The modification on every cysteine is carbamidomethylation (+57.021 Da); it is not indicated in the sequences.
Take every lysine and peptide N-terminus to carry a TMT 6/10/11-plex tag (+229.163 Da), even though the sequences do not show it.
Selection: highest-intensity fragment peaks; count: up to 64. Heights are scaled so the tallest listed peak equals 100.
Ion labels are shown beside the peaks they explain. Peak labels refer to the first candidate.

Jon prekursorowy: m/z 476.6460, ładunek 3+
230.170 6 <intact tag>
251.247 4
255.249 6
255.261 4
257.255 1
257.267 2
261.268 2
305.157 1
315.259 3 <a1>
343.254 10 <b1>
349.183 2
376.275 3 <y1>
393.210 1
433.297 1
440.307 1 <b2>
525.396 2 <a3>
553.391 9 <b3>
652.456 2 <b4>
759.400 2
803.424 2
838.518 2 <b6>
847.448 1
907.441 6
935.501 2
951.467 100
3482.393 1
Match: IPLVADLTK
How sure: 0.99
Modifications: only the fixed ones
Calculated monoisotopic mass: 1426.9165 Da
Precursor mass error: -0.2 ppm
Share of listed intensity explained: 22%
Backbone bonds with an ion: 6 of 8
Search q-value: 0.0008
Measured neutral mass: 1426.916 Da

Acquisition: The sample comes from Cyprinodon variegatus. Liver proteins extracted in urea/thiourea/CHAPS by sonication, acetone precipitated, trypsin digested, TMT10-plex labelled, pooled, high-pH reversed-phase fractionated into 8 fractions; nanoLC (EASY-nLC) ESI-MS/MS on LTQ Orbitrap Elite. Recorded for this sample: run type: fraction series; material: liver; sex: male; TMT mix: 5 ethinyl estradiol 100 ng/L pools and 5 solvent control (DMSO) pools; time: 7 days exposure. The digest was prepared with trypsin. Instrument of acquisition: LTQ Orbitrap Elite.